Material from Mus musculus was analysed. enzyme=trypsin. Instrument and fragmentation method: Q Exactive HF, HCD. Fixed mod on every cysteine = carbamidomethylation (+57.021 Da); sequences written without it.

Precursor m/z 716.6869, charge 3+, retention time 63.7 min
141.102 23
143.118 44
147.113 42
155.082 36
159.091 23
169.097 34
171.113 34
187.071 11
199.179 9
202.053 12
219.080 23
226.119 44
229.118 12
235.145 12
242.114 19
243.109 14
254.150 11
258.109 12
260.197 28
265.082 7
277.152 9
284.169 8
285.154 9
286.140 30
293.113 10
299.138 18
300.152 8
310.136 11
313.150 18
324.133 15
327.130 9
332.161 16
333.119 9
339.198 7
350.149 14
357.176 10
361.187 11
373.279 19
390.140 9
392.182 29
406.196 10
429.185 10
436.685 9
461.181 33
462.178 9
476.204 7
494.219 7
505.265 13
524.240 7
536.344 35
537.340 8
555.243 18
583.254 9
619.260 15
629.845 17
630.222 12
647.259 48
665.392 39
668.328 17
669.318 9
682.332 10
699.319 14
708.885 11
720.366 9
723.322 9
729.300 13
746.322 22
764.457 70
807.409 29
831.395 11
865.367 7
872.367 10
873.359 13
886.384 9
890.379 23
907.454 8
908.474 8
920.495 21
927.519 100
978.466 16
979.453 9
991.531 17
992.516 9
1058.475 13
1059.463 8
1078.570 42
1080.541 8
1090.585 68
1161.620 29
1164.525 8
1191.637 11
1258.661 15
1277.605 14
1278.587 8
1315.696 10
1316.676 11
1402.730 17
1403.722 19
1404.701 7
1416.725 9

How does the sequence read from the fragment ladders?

Precursor: m/z 716.6869; charge: 3+; neutral mass: 2147.039 Da.

y fragments, read from the C-terminus, starting with one water and one proton (19.018):
y1 147.113: +128.095 = K
y2 260.197: +113.084 = L/I
y3 373.279: +113.082 = L/I
y4 536.344: +163.065 = Y
y5 665.392: +129.048 = E
y6 764.457: +99.065 = V
y7 927.519: +163.062 = Y
y8 1090.585: +163.066 = Y
y9 1161.620: +71.035 = A
y10 1258.661: +97.041 = P
y11 1315.696: +57.035 = G
y12 1402.730: +87.034 = S
Delta mass, final y ion to intact peptide (MH+): 745.32 = a gap of unknown composition

b series | from N-terminus | start H+ (1.007):
b2 219.080: +218.073 = a gap that may be A + M(+15.99), or M + S (this step gives no order)
b3 333.119: +114.039 = N
b4 461.181: +128.062 = Q
b5 647.259: +186.078 = W
b6 746.322: +99.063 = V
b8 890.379: +144.057 = a gap that may be G + S (this step gives no order)
b10 1058.475: +168.096 = a gap that may be A + P (this step gives no order)

So far the sequence reads [218.073 Da]NQWVSGPAYYVEYLLK, with masses in place of the unread parts. L is written for L/I.

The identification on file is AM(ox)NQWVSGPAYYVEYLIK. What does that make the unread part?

The gap of 218.073 is AM(ox), calculated 218.073.
The peptide's calculated mass is 2147.040 Da.

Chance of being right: 99%
What each peak is: internal PA-CO (141.102) | y1 (147.113) | b2-CH4SO (155.082) | W immonium (159.091) | internal PA (169.097) | b2 (219.080) | internal GPA (226.119) | internal VE (229.118) | internal SGP (242.114) | internal NQ (243.109) | y2 (260.197) | internal EY (293.113) | internal SGPA (313.150) | internal PAY (332.161) | b3 (333.119) | y3 (373.279) | internal YVE (392.182) | internal EYL (406.196) | internal NQW (429.185) | b4 (461.181) | internal VEYL (505.265) | y4 (536.344) | internal YYVE (555.243) | y10^2+ (629.845) | b5 (647.259) | y5 (665.392) | b6-CH4SO (682.332) | b6-NH3 (729.300) | b6 (746.322) | y6 (764.457) | b8-H2O (872.367) | b8-NH3 (873.359) | b8 (890.379) | y15^2+ (908.474) | y7 (927.519) | b10 (1058.475) | y8 (1090.585) | y9 (1161.620) | y10 (1258.661) | y11 (1315.696) | y12 (1402.730) | y12 13C (1403.722)
Likely co-fragmented peptide: VADALANAAGHLDDLPGALSALSDLHAHK [z=4] - b2 (171.113) | b3 (286.140) | b4 (357.176) | y7 (807.409) | y8 (920.495) | y9 (991.531) | y10 (1078.570)